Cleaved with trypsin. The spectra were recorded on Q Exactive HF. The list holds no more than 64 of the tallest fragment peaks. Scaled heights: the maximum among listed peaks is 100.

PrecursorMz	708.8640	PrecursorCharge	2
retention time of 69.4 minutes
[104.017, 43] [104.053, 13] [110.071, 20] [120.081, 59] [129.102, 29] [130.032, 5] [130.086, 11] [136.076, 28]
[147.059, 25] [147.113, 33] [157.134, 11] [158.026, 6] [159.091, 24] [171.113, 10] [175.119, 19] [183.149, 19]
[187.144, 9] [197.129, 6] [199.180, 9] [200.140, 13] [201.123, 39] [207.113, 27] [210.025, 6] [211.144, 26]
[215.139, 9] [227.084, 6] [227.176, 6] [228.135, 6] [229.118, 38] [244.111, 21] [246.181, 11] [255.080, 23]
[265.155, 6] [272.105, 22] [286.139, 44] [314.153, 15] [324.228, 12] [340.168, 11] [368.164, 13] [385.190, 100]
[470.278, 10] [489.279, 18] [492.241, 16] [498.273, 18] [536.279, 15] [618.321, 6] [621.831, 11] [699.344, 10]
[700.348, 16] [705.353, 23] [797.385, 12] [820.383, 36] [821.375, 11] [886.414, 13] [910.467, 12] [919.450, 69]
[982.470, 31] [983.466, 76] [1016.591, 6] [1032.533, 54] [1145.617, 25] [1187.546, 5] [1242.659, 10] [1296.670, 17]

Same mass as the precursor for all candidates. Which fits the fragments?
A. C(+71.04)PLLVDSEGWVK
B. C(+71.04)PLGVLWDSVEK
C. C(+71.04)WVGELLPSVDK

Choice A (C(+71.04)PLLVDSEGWVK).

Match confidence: highly likely
Identified fragments: 129.102 (y1-H2O), 130.086 (y1-NH3), 147.059 (a1), 147.113 (y1), 159.091 (imm. W), 244.111 (a2), 246.181 (y2), 272.105 (b2), 324.228 (int. PLL), 385.190 (b3), 470.278 (a4), 489.279 (y4), 498.273 (b4), 618.321 (y5), 621.831 (y11++), 700.348 (precursor-NH3++), 705.353 (y6), 820.383 (y7), 919.450 (y8), 1032.533 (y9), 1145.617 (y10), 1242.659 (y11)